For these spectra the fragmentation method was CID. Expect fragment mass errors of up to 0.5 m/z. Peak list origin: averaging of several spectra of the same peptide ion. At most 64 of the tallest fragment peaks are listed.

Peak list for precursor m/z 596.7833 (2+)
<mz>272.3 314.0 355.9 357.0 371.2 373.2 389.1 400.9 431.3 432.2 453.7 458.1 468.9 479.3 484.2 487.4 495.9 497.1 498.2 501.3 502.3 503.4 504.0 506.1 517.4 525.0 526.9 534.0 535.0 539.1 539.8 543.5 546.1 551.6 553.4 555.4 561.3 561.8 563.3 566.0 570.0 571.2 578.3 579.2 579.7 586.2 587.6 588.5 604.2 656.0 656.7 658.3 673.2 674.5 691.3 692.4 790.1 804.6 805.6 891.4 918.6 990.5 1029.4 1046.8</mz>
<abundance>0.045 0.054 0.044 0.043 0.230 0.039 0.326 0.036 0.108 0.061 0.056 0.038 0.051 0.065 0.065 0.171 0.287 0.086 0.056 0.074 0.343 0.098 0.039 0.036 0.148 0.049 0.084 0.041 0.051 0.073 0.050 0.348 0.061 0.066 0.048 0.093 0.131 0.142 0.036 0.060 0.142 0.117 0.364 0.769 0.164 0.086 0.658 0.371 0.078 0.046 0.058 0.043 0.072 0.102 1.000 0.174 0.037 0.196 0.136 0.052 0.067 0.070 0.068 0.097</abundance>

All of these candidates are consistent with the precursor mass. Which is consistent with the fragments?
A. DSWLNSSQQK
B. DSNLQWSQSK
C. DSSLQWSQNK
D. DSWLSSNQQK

Which one? D, DSWLSSNQQK. Matched b and y fragment ions: 10 for A, 4 for B, 7 for C and 12 for D.

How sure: 0.99
Interpreted peaks: 517.4 -> y4; 691.3 -> y6; 804.6 -> y7; 990.5 -> y8; 495.9 -> y8^2; 389.1 -> b3; 502.3 -> b4; 918.6 -> b8; 371.2 -> b3-H2O; 484.2 -> b4-H2O; 658.3 -> b6-H2O; 587.6 -> prec-H2O^2; 503.4 -> b4 13C; 692.4 -> y6 13C